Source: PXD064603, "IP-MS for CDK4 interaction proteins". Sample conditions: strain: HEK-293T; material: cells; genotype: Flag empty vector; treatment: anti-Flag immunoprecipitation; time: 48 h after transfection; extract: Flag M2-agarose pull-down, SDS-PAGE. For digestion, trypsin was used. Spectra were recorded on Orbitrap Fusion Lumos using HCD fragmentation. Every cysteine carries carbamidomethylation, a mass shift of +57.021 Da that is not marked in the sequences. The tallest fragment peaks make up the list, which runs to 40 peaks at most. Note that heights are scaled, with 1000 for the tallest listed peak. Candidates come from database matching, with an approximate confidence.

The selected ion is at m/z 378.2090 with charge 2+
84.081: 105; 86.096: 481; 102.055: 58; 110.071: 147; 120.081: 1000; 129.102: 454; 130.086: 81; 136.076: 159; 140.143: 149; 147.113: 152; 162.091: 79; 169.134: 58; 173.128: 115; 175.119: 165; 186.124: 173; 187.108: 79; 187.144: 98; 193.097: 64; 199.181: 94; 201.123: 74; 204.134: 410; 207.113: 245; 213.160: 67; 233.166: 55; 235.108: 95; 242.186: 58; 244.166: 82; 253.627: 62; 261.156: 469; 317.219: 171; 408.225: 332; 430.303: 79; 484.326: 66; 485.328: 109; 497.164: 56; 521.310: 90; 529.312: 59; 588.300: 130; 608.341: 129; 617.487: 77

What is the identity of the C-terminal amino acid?
Residue: lysine (K).

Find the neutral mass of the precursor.
754.403 Da. Working: subtract the proton mass 1.00728 from the m/z, then multiply by 2.

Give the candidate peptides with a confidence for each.
SLFFGGK, probability 98%

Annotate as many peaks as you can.
147.113 -> y1, 204.134 -> y2, 261.156 -> y3, 408.225 -> y4, 201.123 -> b2, 129.102 -> y1-H2O, 130.086 -> y1-NH3, 186.124 -> y2-H2O, 187.108 -> y2-NH3, 173.128 -> a2, 84.081 -> imm(K-NH3), 86.096 -> imm(L/I), 120.081 -> imm(F)

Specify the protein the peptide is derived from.
tRNA endonuclease ANKZF1 (ANKZF1, Q9H8Y5), residues 304 to 310.

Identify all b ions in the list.
b2.